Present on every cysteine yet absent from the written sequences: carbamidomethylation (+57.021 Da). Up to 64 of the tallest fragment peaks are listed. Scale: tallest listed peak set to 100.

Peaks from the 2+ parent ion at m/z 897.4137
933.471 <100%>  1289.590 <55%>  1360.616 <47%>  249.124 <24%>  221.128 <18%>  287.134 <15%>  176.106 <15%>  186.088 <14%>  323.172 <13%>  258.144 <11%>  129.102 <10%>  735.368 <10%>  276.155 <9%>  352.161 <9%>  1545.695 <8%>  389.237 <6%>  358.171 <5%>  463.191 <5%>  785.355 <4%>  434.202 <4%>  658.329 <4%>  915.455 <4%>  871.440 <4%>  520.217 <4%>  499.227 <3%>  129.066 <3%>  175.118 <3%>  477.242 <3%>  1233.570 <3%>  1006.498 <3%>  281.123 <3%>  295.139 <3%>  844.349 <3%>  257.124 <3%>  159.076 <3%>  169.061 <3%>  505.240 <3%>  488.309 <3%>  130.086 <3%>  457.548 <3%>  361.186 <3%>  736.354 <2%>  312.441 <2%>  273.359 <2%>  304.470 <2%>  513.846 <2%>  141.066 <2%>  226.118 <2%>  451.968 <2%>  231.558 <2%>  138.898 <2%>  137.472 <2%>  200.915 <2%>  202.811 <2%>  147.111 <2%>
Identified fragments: 147.111 y1 +K, 276.155 y2 +E, 389.237 y3 +L, 488.309 y4 +V, 735.368 y6 +SC, 933.471 y8 +PT, 1289.590 y12, 1360.616 y13 +A, 1545.695 y15 +GQ, 249.124 b2 +FT, 434.202 b4 +GQ, 505.240 b5 +A, 129.102 y1-18, 130.086 y1-17, 258.144 y2-18, 915.455 y8-18, 221.128 a2, 477.242 a5, 129.066 int(AG), 141.066 int(N[Ammonia-loss]A-28), 159.076 int(TG), 169.061 int(N[Ammonia-loss]A), 186.088 int(GQ), 257.124 int(GQA), 287.134 int(TGQ), 358.171 int(TGQA)
Candidate peptides:
  FTGQAGN[Ammonia-loss]AMPTSCVLEK, probability 70%
  other, probability 30%
Neutral mass: 1792.813 Da

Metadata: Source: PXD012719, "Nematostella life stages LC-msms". This sample is of Nematostella vectensis origin. The peptides result from digestion with trypsin. The instrument in this experiment was Q Exactive. Note that fragments of known charge are reported as if singly charged.